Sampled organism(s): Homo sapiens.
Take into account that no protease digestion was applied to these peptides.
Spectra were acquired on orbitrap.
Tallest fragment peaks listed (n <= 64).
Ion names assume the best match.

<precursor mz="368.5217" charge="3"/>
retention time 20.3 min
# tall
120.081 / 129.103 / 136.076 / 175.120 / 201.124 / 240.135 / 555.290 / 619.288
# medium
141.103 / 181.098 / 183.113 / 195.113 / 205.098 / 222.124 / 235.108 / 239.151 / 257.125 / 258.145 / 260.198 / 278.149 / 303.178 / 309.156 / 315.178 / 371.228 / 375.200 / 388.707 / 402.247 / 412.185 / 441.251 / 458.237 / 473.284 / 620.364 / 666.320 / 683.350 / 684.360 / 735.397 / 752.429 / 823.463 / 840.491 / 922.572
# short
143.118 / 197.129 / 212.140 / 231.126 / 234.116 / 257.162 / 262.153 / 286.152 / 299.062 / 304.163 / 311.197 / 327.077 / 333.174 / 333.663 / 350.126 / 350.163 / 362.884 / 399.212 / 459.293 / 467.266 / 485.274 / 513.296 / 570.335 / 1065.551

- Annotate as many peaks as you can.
  175.120 y1 | 304.163 y2 | 375.200 y3 | 619.288 y5 | 485.274 b4 | 286.152 y2-H2O | 458.237 y4-CH4SO | 555.290 y5-CH4SO | 683.350 y6-CH4SO | 467.266 b4-H2O | 201.124 a2

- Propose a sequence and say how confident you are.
  DLKQPM[Oxidation]AER
Certainty: 98%

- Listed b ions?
  b4.

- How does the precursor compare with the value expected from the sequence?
  m/z calculated: 368.5220. Resulting error: -0.7 ppm.

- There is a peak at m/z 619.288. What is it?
  It is y5 at m/z 619.288: the last 5 residues (PMAER), charge 1+.